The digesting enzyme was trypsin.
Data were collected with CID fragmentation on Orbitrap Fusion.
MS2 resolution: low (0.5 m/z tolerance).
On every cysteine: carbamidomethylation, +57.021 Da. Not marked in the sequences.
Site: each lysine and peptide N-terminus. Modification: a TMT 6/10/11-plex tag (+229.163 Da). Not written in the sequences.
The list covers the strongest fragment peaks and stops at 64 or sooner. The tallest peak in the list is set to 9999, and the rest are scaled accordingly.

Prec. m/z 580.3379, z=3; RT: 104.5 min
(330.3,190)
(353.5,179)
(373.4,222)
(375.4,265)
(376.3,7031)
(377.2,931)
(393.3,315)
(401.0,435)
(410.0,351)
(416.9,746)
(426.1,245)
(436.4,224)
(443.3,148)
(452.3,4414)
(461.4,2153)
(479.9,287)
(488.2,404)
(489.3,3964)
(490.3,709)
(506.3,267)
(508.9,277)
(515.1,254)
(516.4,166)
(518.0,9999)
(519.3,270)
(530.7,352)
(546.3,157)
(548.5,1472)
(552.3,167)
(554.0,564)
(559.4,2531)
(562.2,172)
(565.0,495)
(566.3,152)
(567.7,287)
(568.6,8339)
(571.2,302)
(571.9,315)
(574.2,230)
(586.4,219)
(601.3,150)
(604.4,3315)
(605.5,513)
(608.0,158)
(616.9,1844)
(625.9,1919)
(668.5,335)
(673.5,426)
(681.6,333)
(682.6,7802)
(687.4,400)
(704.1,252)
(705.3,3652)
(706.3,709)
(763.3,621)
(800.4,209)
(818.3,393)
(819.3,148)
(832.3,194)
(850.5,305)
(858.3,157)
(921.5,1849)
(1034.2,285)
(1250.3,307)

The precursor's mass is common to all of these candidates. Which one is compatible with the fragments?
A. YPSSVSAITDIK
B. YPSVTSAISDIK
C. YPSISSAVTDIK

The peptide is YPSSVSAITDIK (A). Counting the matched b and y ions gives 14 for A, 7 for B and 10 for C.

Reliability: confident, 99%
Fragment assignments: 376.3 (y1), 377.2 (y1 isotope), 393.3 (b1), 452.3 (b7-H2O++), 461.4 (b7++), 489.3 (y2), 518.0 (b8++), 559.4 (b9-H2O++ or b3-H2O), 568.6 (b9++), 586.4 (y3-H2O), 604.4 (y3), 605.5 (y3 isotope), 616.9 (b10-H2O++ or y10-NH3++), 682.6 (b11++), 687.4 (y4-H2O), 705.3 (y4), 706.3 (y4 isotope), 763.3 (b5), 800.4 (y5-H2O), 850.5 (b6), 921.5 (b7)